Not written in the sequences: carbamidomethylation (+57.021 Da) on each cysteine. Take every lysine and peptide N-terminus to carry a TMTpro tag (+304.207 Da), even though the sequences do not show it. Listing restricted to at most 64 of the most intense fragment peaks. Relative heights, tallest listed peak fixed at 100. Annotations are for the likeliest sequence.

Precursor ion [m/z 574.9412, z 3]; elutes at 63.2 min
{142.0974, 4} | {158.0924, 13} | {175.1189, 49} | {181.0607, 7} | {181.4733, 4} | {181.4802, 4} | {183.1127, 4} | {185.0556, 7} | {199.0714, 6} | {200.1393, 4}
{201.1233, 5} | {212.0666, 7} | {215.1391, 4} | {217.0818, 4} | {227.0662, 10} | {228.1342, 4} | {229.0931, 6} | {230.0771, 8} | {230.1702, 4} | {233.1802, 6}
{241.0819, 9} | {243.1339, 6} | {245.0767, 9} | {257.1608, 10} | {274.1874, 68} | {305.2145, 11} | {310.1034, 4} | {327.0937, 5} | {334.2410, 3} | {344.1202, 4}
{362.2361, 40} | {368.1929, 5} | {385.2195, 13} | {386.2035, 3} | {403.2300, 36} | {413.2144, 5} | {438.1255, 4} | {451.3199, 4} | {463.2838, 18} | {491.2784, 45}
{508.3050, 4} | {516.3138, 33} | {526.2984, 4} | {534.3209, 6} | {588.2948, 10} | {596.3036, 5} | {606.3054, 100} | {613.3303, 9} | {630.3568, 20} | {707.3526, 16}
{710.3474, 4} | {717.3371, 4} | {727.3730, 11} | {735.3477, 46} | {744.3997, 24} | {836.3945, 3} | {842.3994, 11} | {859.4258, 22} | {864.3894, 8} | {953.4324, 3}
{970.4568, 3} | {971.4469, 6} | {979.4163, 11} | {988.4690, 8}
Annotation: y1-NH3 = 158.0924 | y1 = 175.1189 | internal-NL-CO = 200.1393 | internal-LE-CO = 215.1391 | internal-ED-CO = 217.0818 | internal-ED-H2O = 227.0662 | internal-NL = 228.1342 | internal-NN = 229.0931 | internal-DN = 230.0771 | internal-LE = 243.1339 | internal-ED = 245.0767 | y2-NH3 = 257.1608 | y2 = 274.1874 | cleaved tag = 305.2145 | a1 = 334.2410 | internal-DNN = 344.1202 | b1 = 362.2361 | y3-H2O = 385.2195 | y3-NH3 = 386.2035 | y3 = 403.2300 | a2 = 463.2838 | b2 = 491.2784 | y4 = 516.3138 | b3-H2O = 588.2948 | b3 = 606.3054 | y5-NH3 = 613.3303 | y5 = 630.3568 | a4 = 707.3526 | b4-H2O = 717.3371 | y6-NH3 = 727.3730 | b4 = 735.3477 | y6 = 744.3997 | a5 = 836.3945 | y7-NH3 = 842.3994 | y7 = 859.4258 | b5 = 864.3894 | y8-H2O = 970.4568 | y8-NH3 = 971.4469 | b6 = 979.4163 | y8 = 988.4690
Best candidate: GEDEEDNNLEVR
How sure: 0.99
Modified residues: only the fixed ones
Formula: C63[13C]7H112N18[15N]2O30
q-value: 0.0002
Species: Mus musculus
Precursor neutral mass: 1721.802 Da

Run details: Species in the dataset: Homo sapiens and Mus musculus. Recorded for this sample: run type: fraction series; material: hippocampus; tmt channels: wild type and Crbn knockout mice (4 each); fraction: 4. For digestion, trypsin was used. How were the spectra acquired? On Orbitrap Eclipse, using HCD.